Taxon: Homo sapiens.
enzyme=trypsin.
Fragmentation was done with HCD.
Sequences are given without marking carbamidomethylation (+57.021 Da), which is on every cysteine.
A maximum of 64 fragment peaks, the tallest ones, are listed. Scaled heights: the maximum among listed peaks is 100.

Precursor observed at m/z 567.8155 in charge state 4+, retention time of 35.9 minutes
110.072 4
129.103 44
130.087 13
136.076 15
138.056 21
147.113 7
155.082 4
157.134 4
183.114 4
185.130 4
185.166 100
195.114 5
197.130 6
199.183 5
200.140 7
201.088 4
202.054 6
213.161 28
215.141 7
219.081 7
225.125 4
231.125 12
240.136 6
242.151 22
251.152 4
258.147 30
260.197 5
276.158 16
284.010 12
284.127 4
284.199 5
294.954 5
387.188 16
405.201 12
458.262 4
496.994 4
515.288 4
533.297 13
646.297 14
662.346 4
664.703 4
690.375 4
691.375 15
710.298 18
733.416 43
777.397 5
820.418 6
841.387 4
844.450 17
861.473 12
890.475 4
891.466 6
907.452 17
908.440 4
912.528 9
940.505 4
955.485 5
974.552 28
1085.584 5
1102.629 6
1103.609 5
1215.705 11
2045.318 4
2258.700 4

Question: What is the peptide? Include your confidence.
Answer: VLAM(+15.99)EDKHIIQLQSIKEEK [0.99]

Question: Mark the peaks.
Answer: 147.113 [y1 +K], 276.158 [y2 +E], 405.201 [y3 +E], 533.297 [y4 +K], 733.416 [y6 +SI], 861.473 [y7 +Q], 974.552 [y8 +L], 1102.629 [y9 +Q], 1215.705 [y10 +I], 662.346 [y16³⁺], 213.161 [b2 +VL], 284.199 [b3 +A], 129.103 [y1-H2O], 130.087 [y1-NH3], 258.147 [y2-H2O], 387.188 [y3-H2O], 515.288 [y4-H2O], 844.450 [y7-NH3], 1085.584 [y9-NH3], 185.166 [a2], 157.134 [internal LA-CO], 185.130 [internal LA], 219.081 [internal AM(+15.99)], 242.151 [internal IQ], 251.152 [internal HI], 458.262 [internal SIKE], 110.072 [H immonium]

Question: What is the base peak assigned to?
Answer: m/z 185.166, ion a2, the first 2 residues (VL), charge 1+, minus CO.

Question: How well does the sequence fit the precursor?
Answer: The calculated m/z comes out at 567.8122, for an error of +5.9 ppm.

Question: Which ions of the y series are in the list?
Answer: y1, y2, y3, y4, y6, y7, y8, y9, y10 and y16.